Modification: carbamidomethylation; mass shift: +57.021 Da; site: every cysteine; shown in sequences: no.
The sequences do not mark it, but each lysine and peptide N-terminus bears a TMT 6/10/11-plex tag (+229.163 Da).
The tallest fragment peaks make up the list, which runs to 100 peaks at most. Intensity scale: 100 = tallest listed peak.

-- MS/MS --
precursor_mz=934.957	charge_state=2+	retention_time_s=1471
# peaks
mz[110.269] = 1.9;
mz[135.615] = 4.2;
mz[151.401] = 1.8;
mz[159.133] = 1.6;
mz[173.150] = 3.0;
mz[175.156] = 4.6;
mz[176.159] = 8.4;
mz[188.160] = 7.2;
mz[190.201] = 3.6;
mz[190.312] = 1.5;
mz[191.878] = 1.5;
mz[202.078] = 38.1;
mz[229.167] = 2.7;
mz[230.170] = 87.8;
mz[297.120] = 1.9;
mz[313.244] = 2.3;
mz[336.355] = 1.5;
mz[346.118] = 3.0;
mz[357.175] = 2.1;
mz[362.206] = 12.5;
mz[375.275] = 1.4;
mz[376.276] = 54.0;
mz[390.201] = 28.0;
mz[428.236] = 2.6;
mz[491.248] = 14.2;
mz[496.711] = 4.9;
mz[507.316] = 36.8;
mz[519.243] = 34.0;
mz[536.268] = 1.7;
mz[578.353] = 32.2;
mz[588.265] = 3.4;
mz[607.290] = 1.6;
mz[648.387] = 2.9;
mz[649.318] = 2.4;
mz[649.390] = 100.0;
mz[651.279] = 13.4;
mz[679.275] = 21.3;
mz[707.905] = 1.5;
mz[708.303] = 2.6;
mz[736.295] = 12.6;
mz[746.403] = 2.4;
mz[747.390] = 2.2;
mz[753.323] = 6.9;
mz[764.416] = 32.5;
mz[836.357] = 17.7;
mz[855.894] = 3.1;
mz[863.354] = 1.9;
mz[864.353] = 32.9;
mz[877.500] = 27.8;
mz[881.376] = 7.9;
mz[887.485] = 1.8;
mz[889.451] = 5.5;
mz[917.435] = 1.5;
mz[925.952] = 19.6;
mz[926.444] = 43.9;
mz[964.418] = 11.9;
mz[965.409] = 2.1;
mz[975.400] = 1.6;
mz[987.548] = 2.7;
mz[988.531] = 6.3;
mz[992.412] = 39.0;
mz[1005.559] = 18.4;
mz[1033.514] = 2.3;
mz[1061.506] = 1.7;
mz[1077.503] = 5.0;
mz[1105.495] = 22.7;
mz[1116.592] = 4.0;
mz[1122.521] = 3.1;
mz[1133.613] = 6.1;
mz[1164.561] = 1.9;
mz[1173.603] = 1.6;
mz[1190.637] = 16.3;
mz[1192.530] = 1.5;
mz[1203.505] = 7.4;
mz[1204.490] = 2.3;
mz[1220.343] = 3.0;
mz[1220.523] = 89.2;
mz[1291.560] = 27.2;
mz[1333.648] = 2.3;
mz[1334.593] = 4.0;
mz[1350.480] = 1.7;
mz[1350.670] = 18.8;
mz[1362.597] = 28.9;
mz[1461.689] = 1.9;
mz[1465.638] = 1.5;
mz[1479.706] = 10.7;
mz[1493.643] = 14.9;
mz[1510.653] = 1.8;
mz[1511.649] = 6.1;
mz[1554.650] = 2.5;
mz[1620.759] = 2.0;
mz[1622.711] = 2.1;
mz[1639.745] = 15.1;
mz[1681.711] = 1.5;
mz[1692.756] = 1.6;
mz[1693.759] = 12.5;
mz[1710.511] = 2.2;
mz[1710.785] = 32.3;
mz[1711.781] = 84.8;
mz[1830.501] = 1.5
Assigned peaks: 376.28 y1 +K, 507.32 y2 +M, 578.35 y3 +A, 649.39 y4 +A, 764.42 y5 +D, 877.50 y6 +L, 1005.56 y7 +Q, 1133.61 y8 +Q, 1190.64 y9 +G, 1350.67 y10 +C, 1479.71 y11 +E, 390.20 b1 +C, 519.24 b2 +E, 679.28 b3 +C, 736.30 b4 +G, 864.35 b5 +Q, 992.41 b6 +Q, 1105.50 b7 +L, 1220.52 b8 +D, 1291.56 b9 +A, 1362.60 b10 +A, 1493.64 b11 +M, 746.40 y5-18, 747.39 y5-17, 987.55 y7-18, 988.53 y7-17, 1116.59 y8-17, 1173.60 y9-17, 1333.65 y10-17, 1461.69 y11-18, 1203.51 b8-17, 362.21 a1, 491.25 a2, 651.28 a3, 708.30 a4, 836.36 a5, 964.42 a6, 1077.50 a7, 1192.53 a8, 1465.64 a11, 925.95 precursor-18^2+, 926.44 precursor-17^2+, 346.12 int(CGQ), 357.18 int(QLD), 230.17 cleaved tag
Peptide call: CECGQQLDAAMK, secure, 99%
PTMs: only the fixed ones
Monoisotopic mass: 1867.8996 Da
Measured neutral mass: 1867.899 Da
Order not fixed by the main ion series: none

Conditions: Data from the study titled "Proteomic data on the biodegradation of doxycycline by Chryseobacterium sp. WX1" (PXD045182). Sampled organism(s): Chryseobacterium sp. P567. Sample details: strain: WX1; material: cells; time: 24 h; medium: doxycycline degradation medium. The proteins had been digested by trypsin. Acquisition: HCD on Orbitrap Exploris 480.